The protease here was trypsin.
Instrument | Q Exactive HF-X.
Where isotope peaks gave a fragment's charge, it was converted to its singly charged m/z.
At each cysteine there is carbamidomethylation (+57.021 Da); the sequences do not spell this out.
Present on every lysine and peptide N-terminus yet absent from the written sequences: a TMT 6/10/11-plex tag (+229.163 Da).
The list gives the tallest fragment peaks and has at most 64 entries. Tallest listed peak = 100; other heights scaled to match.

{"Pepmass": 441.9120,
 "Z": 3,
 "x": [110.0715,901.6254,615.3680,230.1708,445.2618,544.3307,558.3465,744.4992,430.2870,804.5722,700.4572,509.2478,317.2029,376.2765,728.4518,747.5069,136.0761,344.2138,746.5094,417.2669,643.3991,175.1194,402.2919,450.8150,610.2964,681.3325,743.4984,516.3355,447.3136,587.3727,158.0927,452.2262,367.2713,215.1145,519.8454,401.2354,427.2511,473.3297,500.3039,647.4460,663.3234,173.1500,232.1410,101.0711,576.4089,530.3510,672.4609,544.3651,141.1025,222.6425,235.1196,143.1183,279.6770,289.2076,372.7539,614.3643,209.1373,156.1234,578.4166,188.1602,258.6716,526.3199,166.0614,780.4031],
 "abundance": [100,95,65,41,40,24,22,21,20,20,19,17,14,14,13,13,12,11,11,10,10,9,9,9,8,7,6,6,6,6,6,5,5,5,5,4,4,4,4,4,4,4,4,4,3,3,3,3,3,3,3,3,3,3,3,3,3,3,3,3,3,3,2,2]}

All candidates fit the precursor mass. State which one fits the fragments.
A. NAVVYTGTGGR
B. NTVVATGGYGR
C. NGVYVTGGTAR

Option B, NTVVATGGYGR.

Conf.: 99%
Ions assigned: 136.0761 immonium Y; 158.0927 y1-NH3; 175.1194 y1; 215.1145 y2-NH3; 230.1708 whole tag; 232.1410 y2; 344.2138 b1; 417.2669 a2; 427.2511 b2-H2O; 445.2618 b2; 452.2262 y4; 509.2478 y5; 516.3355 a3; 526.3199 b3-H2O; 544.3307 b3; 610.2964 y6; 643.3991 b4; 663.3234 y7-H2O; 681.3325 y7; 780.4031 y8